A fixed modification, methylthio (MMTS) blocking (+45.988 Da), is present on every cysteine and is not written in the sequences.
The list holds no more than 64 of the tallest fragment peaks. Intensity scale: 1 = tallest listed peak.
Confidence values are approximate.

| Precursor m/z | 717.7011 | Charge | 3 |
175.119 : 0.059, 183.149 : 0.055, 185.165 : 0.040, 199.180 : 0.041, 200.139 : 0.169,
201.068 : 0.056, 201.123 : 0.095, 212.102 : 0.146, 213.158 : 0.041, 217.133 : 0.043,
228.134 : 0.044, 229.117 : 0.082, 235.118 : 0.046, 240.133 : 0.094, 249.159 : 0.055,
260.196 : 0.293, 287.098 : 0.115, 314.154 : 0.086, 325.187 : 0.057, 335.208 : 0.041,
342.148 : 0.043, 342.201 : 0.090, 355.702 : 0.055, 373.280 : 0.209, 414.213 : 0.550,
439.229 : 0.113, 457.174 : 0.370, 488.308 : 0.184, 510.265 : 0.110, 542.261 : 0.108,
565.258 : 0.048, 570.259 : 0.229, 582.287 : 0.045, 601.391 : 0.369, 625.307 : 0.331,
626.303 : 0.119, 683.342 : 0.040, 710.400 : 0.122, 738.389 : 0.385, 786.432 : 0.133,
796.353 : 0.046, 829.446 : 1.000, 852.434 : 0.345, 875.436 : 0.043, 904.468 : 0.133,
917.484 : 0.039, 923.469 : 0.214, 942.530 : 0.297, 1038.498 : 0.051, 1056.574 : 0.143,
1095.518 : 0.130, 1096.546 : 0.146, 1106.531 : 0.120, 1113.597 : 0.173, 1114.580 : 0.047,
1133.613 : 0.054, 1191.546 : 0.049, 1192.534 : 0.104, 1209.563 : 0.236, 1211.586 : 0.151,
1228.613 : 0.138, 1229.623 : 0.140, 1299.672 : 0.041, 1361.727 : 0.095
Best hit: unidentified
Observed mass: 2150.081 Da

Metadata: The sample derives from Saccharomyces cerevisiae. The sample: material: whole cell lysate, affinity pulldown eluate; medium: YPD; time: mid-exponential phase. Proteolysis was carried out with trypsin. Data were collected on Q Exactive.